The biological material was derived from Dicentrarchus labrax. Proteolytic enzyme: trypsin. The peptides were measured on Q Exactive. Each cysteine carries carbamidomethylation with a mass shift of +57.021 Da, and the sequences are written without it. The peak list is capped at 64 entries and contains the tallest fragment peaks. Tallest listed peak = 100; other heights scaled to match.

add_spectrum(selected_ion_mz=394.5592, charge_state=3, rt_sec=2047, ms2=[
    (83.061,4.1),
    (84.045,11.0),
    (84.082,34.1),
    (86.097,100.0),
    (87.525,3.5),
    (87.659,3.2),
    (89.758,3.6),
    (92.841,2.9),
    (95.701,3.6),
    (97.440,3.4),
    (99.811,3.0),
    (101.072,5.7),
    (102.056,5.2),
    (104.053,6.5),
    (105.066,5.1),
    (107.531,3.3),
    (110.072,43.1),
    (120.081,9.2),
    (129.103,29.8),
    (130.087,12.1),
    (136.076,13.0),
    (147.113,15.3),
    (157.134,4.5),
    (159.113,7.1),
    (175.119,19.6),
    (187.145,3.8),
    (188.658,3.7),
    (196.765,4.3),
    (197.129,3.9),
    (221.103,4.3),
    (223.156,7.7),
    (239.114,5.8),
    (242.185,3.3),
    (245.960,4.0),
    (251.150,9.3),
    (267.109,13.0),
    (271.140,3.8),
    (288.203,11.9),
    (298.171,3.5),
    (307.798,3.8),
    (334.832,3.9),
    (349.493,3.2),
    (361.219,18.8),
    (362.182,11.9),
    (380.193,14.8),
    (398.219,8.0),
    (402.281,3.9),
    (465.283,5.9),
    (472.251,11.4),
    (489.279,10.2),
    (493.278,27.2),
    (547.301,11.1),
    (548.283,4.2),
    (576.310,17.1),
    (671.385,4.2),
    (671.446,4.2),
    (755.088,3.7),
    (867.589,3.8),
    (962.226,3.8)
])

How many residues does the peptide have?
Residue count: 10.

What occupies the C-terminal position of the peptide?
Arginine, R.

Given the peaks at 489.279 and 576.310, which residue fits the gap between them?
The gap comes to 87.031. The residue that fits is serine (S), residue mass 87.032.

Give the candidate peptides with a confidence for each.
HEILLSQSVR, probability 99%

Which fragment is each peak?
y1 +R 175.119, y3 +SV 361.219, y4 +Q 489.279, y5 +S 576.310, b2 +HE 267.109, b3 +I 380.193, b4 +L 493.278, y4-NH3 472.251, y6-H2O 671.385, b3-H2O 362.182, a2 239.114, a4 465.283, immonium E-H2O 84.045, immonium L/I 86.097, immonium Q 101.072, immonium E 102.056, immonium H 110.072